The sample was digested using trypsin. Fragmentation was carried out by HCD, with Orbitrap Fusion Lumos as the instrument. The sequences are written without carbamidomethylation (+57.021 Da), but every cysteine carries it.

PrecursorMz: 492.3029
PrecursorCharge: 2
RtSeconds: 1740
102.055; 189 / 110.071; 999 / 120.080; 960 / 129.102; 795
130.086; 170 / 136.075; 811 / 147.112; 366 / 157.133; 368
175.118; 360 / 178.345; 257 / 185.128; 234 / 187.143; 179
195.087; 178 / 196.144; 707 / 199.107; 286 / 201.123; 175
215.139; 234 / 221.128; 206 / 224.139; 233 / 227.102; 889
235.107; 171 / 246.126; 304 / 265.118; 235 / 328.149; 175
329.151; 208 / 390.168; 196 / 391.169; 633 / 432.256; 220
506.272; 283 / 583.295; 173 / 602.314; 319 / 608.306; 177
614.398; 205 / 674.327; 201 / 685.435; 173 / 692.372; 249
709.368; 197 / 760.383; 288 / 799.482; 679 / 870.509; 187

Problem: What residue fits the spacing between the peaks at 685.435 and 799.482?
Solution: The spacing comes out at 114.047. That corresponds to asparagine (N), residue mass 114.043.

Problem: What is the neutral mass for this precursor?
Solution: 982.591 Da, which is the difference m/z − 1.00728 multiplied by 2.

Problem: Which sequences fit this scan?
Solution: LANANLVLR
Conf.: 99%
Other candidates: none

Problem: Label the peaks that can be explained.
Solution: y(1) at 175.118; y(5) at 614.398; y(6) at 685.435; y(7) at 799.482; y(8) at 870.509; b(2) at 185.128; a(2) at 157.133